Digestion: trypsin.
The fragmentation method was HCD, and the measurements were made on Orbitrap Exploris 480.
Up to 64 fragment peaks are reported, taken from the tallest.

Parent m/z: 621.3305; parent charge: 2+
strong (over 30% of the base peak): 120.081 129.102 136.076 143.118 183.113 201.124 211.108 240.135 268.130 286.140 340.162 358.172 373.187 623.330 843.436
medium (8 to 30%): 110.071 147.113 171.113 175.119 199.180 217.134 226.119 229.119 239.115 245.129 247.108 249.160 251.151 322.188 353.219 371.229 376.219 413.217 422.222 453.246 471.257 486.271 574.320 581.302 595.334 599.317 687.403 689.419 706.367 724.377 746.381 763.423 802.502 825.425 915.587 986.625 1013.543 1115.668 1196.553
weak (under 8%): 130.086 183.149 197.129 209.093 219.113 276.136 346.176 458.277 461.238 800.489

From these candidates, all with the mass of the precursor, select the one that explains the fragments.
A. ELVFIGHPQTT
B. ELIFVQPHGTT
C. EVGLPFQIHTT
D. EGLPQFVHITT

Pick C, EVGLPFQIHTT.

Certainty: 0.99
Peaks accounted for:
201.124  a2
843.436  y7
211.108  b2-18
373.187  int PFQ
286.140  b3
358.172  y3
143.118  int GL-28
268.130  b3-18
120.081  immonium F
623.330  int PFQIH
340.162  y3-18
825.425  y7-18
229.119  b2
486.271  int LPFQ
110.071  immonium H
422.222  y7^2
724.377  int PFQIHT
217.134  int PF-28
239.115  int HT
746.381  y6
251.151  int IH
1013.543  y9
171.113  int GL
453.246  y4-18
471.257  y4
413.217  y7-18^2
245.129  int PF
599.317  y5
581.302  y5-18
276.136  int FQ